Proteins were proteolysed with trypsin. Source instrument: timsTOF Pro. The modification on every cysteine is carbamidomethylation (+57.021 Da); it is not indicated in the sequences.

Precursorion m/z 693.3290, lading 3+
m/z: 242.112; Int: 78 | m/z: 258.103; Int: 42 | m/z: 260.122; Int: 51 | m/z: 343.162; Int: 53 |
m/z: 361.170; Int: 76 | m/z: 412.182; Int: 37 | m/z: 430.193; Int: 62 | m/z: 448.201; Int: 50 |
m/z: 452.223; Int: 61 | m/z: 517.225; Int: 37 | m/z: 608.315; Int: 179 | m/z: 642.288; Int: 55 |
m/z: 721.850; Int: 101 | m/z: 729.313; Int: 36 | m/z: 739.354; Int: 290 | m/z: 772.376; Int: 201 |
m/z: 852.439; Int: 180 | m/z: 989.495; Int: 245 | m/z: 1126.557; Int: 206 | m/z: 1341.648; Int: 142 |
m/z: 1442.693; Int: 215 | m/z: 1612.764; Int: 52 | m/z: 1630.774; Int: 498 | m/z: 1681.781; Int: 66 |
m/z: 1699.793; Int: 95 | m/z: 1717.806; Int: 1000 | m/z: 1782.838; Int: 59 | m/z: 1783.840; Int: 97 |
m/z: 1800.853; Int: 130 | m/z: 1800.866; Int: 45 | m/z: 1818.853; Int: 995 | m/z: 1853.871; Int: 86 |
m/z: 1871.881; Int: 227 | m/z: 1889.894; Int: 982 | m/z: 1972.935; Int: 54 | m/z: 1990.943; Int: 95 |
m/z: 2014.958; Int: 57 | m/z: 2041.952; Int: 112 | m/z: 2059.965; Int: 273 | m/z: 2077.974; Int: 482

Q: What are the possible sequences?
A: STATSSTTSQHHIMGVYNR [0.99]

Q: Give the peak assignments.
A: [(242.112, "b3-H2O+"), (260.122, "b3+"), (343.162, "b4-H2O+"), (361.170, "b4+"), (430.193, "b5-H2O+"), (448.201, "b5+"), (452.223, "y3+"), (517.225, "b6-H2O+"), (608.315, "y5+"), (721.850, "y12++"), (739.354, "y6+"), (772.376, "y13++"), (852.439, "y7+"), (989.495, "y8+"), (1126.557, "y9+"), (1341.648, "y11+"), (1442.693, "y12+"), (1612.764, "y14-H2O+"), (1630.774, "y14+"), (1699.793, "y15-H2O+"), (1717.806, "y15+"), (1800.853, "y16-H2O+"), (1818.853, "y16+"), (1871.881, "y17-H2O+"), (1889.894, "y17+"), (1972.935, "y18-H2O+"), (1990.943, "y18+"), (2077.974, "prec+")]

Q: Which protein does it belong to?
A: Acetylornithine aminotransferase 2 (argD2, Q9A652), residues 2 to 20.

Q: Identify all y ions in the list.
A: y3, y5, y6, y7, y8, y9, y11, y12, y13, y14, y15, y16, y17 and y18.

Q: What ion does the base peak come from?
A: You are looking at y15+ at m/z 1717.806, which corresponds to the last 15 residues (SSTTSQHHIMGVYNR), charge 1+.